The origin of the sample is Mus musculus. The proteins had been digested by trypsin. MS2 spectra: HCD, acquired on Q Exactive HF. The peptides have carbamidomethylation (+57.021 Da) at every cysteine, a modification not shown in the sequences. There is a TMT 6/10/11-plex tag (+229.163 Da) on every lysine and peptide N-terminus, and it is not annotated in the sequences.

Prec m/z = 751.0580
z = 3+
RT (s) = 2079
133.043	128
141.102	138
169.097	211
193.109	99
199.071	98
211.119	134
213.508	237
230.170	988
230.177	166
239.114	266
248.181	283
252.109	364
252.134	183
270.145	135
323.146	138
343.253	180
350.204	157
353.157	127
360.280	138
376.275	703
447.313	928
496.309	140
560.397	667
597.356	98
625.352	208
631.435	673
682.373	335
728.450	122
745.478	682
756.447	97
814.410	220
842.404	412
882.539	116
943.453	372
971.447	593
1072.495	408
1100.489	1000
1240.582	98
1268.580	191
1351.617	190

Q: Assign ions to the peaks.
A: Imm-C(cam) 133.043 | internal PA-CO 141.102 | internal PA 169.097 | internal TH-CO 211.119 | intact tag 230.170 | internal TH 239.114 | internal HN 252.109 | internal PAT-H2O 252.134 | internal PAT 270.145 | internal HNA 323.146 | b1 343.253 | internal THN 353.157 | y1 376.275 | y2 447.313 | b2 496.309 | y3 560.397 | a3 597.356 | b3 625.352 | y4 631.435 | b4 682.373 | y5-NH3 728.450 | y5 745.478 | a5 814.410 | b5 842.404 | y6 882.539 | a6 943.453 | b6 971.447 | a7 1072.495 | b7 1100.489 | a9 1240.582 | b9 1268.580 | b10-H2O 1351.617

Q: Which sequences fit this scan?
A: IH[+15.9949]EGCEEPATHNALAK (confidence 90%)

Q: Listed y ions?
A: y1, y2, y3, y4, y5 and y6.

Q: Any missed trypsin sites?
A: None present.

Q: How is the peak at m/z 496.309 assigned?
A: The ion b2 gives the peak at m/z 496.309; it corresponds to the first 2 residues (IH), charge 1+.

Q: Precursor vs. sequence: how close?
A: The expected m/z is 751.0562, making the error +2.4 ppm.